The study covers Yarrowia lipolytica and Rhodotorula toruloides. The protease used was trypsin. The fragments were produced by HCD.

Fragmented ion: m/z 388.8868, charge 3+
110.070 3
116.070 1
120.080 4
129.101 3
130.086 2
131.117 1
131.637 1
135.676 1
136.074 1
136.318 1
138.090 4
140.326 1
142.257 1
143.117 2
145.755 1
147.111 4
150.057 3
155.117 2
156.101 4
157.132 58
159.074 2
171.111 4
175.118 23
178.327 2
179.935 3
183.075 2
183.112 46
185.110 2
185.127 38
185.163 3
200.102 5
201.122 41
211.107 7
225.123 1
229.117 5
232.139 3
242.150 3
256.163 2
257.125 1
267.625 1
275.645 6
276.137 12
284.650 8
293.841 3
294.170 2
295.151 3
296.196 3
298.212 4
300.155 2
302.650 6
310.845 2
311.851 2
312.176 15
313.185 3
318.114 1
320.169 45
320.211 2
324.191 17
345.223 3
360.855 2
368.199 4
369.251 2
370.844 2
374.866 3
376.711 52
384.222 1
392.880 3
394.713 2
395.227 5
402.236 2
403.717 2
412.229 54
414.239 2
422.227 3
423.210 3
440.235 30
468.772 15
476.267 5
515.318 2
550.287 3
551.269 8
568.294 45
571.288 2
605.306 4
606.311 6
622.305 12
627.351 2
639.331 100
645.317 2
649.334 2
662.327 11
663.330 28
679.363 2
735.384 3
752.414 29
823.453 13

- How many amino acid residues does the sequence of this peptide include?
  10 residues.

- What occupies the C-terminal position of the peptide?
  R (arginine).

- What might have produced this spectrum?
    EVLALAQQHR [99%]

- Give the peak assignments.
  - 110.070: imm H
- 157.132: int. LA-CO
- 175.118: y(1)
- 185.127: int. LA
- 200.102: int. AQ
- 201.122: a(2)
- 211.107: b(2)-H2O
- 229.117: b(2)
- 256.163: int. ALA
- 257.125: int. QQ
- 276.137: y(4)-NH3++
- 284.650: y(4)++
- 295.151: y(2)-NH3
- 298.212: int. LAL
- 312.176: y(2)
- 313.185: int. LAQ
- 320.169: y(5)++
- 324.191: b(3)-H2O
- 368.199: y(6)-NH3++
- 369.251: int. LALA
- 376.711: y(6)++
- 384.222: int. ALAQ
- 395.227: b(4)-H2O
- 403.717: y(7)-NH3++
- 412.229: y(7)++
- 422.227: y(3)-H2O
- 423.210: y(3)-NH3
- 440.235: y(3)
- 468.772: y(8)++
- 550.287: y(4)-H2O
- 551.269: y(4)-NH3
- 568.294: y(4)
- 622.305: y(5)-NH3
- 639.331: y(5)
- 735.384: y(6)-NH3
- 752.414: y(6)
- 823.453: y(7)

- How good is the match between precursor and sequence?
  From the calculated m/z, 388.8876, an error of -2.2 ppm follows.

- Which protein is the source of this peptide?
  BY PROTMAP: gi|342320347|gb|EGU12288.1| putative Hydrolase, TatD family protein [Rhodotorula glutinis ATCC 204091] (FGENESH: predicted gene_18.50, A0A0K3CRB0, Rhodotorula toruloides), residues 59 to 68 (not unique: other genes encoding it, 3).